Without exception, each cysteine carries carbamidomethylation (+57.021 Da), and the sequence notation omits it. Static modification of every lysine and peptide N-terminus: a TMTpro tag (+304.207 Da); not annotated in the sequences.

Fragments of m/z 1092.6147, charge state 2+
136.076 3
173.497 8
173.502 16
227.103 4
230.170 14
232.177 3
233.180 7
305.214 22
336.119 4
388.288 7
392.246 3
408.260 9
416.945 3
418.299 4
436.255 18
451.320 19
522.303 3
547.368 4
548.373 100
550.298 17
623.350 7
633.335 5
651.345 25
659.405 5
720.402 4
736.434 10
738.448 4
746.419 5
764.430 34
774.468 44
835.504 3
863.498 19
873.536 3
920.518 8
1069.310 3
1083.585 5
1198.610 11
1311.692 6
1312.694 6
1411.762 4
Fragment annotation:
451.32 y1 +K
548.37 y2 +P
774.47 y4 +PE
873.54 y5 +V
436.26 b1 +M
550.30 b2 +N
651.35 b3 +T
764.43 b4 +L
863.50 b5 +V
920.52 b6 +G
1083.59 b7 +Y
1198.61 b8 +D
1311.69 b9 +L
659.41 y3-H2O
633.34 b3-H2O
746.42 b4-H2O
408.26 a1
522.30 a2
623.35 a3
736.43 a4
835.50 a5
227.10 int PE
336.12 int GYD
136.08 imm. Y
305.21 intact tag
1312.69 b9 isotope
Interpretation: MNTLVGYDLVPEPK - near certain
Chemical formula: C87[13C]14H164N18[15N]4O28S | Calculated mass: 2183.2157 Da | Mass error: -0.4 ppm | Share of listed intensity explained: 82% | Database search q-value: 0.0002 | Precursor neutral mass: 2183.215 Da

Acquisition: The sample material stems from Rattus norvegicus. Recorded for this sample: material: whole brain. Proteolysis: trypsin. Instrument: Orbitrap Fusion (fragmentation by HCD).